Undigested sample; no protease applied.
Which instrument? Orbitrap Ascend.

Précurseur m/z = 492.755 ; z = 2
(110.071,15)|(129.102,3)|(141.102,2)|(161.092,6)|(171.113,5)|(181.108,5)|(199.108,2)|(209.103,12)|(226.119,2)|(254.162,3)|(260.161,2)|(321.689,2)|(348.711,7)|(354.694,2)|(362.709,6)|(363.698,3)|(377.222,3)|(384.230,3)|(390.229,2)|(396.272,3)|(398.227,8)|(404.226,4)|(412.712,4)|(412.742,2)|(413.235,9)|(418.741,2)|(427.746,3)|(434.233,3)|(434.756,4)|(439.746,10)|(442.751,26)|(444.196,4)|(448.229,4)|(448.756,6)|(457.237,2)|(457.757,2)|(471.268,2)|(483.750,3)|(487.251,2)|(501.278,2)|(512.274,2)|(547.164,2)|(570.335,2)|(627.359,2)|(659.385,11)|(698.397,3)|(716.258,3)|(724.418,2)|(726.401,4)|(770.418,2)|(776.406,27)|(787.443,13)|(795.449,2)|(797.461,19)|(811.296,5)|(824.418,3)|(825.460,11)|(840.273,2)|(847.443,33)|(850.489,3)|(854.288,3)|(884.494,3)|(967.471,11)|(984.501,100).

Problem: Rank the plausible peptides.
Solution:
#1 HAFRPTNAA | 99%

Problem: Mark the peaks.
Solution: prec 984.501, y(8) 847.443, y(7) 776.406, Imm-H 110.071, b(2) 209.103, y(2) 161.092, a(2) 181.108, b(7) 2+ 412.712, b(8) 2+ 448.229, prec-H2O 2+ 483.750, b(7) 824.418, b(4) 512.274

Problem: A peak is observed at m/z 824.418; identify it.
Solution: At m/z 824.418 the ion is b(7), which denotes the first 7 residues (HAFRPTN), charge 1+.

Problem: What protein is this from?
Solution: Pleckstrin homology domain-containing family A member 1 (PLEKHA1, Q9HB21), residues 311 to 319.

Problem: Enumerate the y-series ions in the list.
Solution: y2, y7 and y8.

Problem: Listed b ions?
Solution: b2, b4, b7 and b8.